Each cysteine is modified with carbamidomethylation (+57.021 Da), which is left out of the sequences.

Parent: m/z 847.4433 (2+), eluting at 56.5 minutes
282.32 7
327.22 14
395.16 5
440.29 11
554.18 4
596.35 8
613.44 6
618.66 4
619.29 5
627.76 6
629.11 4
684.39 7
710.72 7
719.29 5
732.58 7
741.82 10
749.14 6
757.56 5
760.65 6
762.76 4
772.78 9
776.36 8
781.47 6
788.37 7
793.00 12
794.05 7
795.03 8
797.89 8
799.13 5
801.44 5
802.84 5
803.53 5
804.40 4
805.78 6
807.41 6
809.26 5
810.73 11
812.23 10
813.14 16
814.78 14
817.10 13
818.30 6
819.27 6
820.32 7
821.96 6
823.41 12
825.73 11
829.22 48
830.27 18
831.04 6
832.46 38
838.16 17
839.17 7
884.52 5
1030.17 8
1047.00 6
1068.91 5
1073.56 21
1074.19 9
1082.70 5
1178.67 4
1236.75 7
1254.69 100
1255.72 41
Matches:
* VLNLPGDTASLTW[Dioxidation]FK - 0.85
Chemical formula: C78H120N18O24 | Error: -0.1 ppm | Share of listed intensity explained: 34% | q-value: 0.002 | Measured neutral mass: 1692.872 Da
Ions assigned: 327.22 = b3, 440.29 = b4, 596.35 = y4-NH3, 613.44 = y4, 684.39 = y12++, 741.82 = y13++, 797.89 = y14++, 813.14 = y6, 884.52 = y7, 1236.75 = y11-H2O, 1254.69 = y11, 1255.72 = y11 M+1

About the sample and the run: Material from Canis lupus familiaris was analysed. Sample conditions: treatment: GST-galectin 8 pull-down; extract: apical biotinylation and two-step affinity purification. The digest was prepared with trypsin. Fragmentation: CID; instrument: LTQ Orbitrap Elite. The fragment scans are low resolution (about ±0.5 m/z).